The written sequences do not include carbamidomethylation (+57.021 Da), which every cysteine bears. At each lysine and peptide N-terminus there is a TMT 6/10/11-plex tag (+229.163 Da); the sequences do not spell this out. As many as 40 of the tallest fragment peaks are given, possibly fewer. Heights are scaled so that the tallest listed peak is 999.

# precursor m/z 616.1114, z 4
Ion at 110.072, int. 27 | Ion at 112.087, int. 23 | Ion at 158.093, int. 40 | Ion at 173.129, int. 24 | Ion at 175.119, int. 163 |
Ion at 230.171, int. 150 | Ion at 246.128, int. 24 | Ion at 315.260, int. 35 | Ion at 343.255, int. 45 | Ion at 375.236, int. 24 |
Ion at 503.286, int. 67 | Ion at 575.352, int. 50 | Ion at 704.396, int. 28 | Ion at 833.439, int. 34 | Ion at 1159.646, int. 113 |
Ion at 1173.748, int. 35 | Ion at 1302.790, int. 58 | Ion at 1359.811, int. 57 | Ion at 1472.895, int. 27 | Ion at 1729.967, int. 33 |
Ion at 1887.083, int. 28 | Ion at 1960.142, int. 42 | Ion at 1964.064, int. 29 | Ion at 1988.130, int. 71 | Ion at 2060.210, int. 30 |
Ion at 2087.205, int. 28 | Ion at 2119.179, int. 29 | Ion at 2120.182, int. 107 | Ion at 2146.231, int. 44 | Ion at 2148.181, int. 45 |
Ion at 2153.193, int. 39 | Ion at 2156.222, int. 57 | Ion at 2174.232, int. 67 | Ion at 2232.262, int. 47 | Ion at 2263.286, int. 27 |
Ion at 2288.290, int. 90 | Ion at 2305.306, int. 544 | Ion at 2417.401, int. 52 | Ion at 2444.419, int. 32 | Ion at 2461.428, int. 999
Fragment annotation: y1 175.119, y3 375.236, y5 575.352, y6 704.396, y7 833.439, y10 1159.646, y16 2119.179, b1 343.255, b2 503.286, b6 1173.748, b7 1302.790, b8 1359.811, b9 1472.895, b12 1887.083, b13 1988.130, b14 2087.205, b15 2174.232, y1-NH3 158.093, y13-NH3 1729.967, b15-H2O 2156.222, a1 315.260, a13 1960.142, a15 2146.231, precursor 2461.428, immonium R-NH3 112.087, intact tag 230.171
Plausible peptides:
#1 ICIVTKEGIREETVSLR (prob. 0.99)
Molecular formula: C101[13C]8H191N27[15N]2O32S
Calculated mass: 2460.4140 Da
Matched intensity: 68%
Bond coverage: 13 of 16
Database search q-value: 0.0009
Source protein: Proteasome subunit beta type-1 (PSMB1, P20618)
Position in protein: 223-239
Organism: Homo sapiens
Measured neutral mass: 2460.416 Da

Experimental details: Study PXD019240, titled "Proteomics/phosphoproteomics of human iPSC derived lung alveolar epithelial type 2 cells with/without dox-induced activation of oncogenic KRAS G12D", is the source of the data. Taxon: Homo sapiens. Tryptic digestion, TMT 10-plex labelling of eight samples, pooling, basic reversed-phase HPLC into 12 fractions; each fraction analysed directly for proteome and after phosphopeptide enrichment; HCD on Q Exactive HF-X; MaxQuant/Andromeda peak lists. Recorded for this sample: strain: iPSC line with NKX2-1 GFP and SFTPC tdTomato reporters; material: iPSC-derived alveolar epithelial type 2 cells; genotype: doxycycline-inducible KRAS G12D in AAVS1; extract: whole proteome; tmt mix: doxycycline vs vehicle. Protein digestion was performed with trypsin. Measurements were performed with Q Exactive HF-X as the instrument. Peaks come from MaxQuant's processed lists, in which most multiply charged fragments are given as 1+.